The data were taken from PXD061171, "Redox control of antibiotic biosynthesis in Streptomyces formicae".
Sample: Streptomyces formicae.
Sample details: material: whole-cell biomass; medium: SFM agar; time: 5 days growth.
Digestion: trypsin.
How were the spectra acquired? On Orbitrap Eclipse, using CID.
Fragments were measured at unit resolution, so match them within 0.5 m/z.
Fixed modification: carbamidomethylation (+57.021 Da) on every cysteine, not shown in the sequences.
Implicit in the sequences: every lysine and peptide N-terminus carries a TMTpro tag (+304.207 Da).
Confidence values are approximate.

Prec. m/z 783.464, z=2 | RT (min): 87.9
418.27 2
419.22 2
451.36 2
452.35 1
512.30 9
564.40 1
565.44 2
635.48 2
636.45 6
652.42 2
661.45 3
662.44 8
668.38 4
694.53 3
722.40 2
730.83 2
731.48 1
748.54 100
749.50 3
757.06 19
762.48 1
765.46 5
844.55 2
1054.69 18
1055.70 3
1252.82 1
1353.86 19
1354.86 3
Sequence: AGIGQLPIPTTPP
Match confidence: 0.90
Mods: only the fixed ones
Calculated mass: 1564.9149 Da
Explained intensity: 26%
Bond coverage: 5 of 12
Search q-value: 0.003
Protein match: Uncharacterized protein (KY5_6405c, A0A291QIZ3)
Organism: Streptomyces formicae
Precursor neutral mass: 1564.913 Da
Explained peaks: 512.30 y5, 722.40 y7, 731.48 b5, 844.55 b6, 1054.69 b8, 1055.70 b8+i, 1252.82 b10, 1353.86 b11, 1354.86 b11+i